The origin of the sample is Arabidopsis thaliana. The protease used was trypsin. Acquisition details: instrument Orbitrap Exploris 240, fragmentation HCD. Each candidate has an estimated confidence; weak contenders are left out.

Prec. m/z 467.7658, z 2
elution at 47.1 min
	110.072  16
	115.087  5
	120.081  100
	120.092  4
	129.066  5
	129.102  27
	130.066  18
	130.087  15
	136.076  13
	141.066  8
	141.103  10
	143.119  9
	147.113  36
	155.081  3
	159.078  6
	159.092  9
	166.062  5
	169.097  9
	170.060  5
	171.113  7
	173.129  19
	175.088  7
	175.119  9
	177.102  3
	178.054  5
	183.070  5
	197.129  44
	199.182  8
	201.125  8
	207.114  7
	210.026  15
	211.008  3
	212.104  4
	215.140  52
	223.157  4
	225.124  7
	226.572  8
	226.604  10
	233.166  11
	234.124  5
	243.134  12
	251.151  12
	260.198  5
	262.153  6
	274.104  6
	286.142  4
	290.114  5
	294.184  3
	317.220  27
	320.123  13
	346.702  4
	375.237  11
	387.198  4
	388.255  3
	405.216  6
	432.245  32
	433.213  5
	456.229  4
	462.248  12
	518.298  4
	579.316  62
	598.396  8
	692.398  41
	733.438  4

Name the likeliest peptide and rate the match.
ELLFDGIK
Est. probability: 99%
Alternative assignments: -

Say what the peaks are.
imm F (120.08) | y5 (579.32) | a2 (215.14) | y6 (692.40) | y1 (147.11) | y4 (432.25) | y3 (317.22) | y1-H2O (129.10) | y1-NH3 (130.09) | int FDG (320.12) | b2 (243.13) | int GI-CO (143.12) | b2-H2O (225.12) | int GI (171.11) | y2 (260.20) | y6++ (346.70) | int DGI (286.14)

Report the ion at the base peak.
Ion: imm F. m/z: 120.081. Corresponds to the immonium ion of phenylalanine.

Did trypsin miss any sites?
Missed sites: 0.

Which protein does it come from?
Copper-transporting ATPase PAA2, chloroplastic (PAA2, B9DFX7), residues 234 to 241 (other genes whose proteins hold it: 3).